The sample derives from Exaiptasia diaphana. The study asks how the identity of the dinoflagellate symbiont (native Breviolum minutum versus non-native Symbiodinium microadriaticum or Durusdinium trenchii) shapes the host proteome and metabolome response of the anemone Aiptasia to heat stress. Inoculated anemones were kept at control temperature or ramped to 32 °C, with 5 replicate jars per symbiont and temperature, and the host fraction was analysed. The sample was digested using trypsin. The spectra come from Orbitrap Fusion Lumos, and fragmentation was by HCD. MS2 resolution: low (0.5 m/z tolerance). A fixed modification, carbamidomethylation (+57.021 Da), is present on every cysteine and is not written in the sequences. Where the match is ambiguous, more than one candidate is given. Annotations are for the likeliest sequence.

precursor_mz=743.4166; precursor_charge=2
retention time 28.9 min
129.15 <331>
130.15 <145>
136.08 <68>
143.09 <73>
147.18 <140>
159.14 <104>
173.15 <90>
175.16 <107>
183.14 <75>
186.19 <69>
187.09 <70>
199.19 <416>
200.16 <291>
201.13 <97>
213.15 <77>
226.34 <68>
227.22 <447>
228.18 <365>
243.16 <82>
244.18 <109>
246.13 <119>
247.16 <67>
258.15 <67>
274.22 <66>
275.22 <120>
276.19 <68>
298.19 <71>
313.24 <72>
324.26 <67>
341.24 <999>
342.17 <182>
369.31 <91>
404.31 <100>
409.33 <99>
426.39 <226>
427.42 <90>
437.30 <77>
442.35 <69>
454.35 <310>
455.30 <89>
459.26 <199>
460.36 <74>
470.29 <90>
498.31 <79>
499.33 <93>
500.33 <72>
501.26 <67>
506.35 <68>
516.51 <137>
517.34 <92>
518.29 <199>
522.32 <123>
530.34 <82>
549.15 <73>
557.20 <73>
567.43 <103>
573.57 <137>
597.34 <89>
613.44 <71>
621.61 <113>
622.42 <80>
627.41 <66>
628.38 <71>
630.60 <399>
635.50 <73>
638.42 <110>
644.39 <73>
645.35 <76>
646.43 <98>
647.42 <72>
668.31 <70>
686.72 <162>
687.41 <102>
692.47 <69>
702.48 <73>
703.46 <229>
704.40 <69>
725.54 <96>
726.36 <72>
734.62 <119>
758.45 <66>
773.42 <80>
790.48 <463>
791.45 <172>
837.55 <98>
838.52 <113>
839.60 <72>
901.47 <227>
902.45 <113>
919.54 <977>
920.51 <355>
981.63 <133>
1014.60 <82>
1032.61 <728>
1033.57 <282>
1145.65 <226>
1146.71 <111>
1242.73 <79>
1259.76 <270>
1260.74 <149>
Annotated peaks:
ion	m/z
y1	147.18
y3	275.22
y4	404.31
y5	518.29
y6	646.43
y7	703.46
y8	790.48
y9	919.54
y10	1032.61
y11	1145.65
y11++	573.57
y12	1259.76
y12++	630.60
b2	227.22
b3	341.24
b4	454.35
b5	567.43
y1-H2O	129.15
y3-NH3	258.15
y6-H2O	628.38
y8-NH3	773.42
y9-H2O	901.47
y10-H2O	1014.60
y12-NH3	1242.73
b3-NH3	324.26
b4-NH3	437.30
a2	199.19
a3	313.24
a4	426.39
precursor-H2O++	734.62
b4 iso1	455.30
y7 iso1	704.40
y8 iso1	791.45
y9 iso1	920.51
y10 iso1	1033.57
y11 iso1	1146.71
y12 iso1	1260.74
Call: ILNLIESGKNEGAK (99%)
Formula: C64H112N18O22
Precursor mass error: -0.8 ppm
Intensity explained: 59%
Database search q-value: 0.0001
Measured neutral mass: 1484.819 Da
Order not shown by the fragments: G12-A13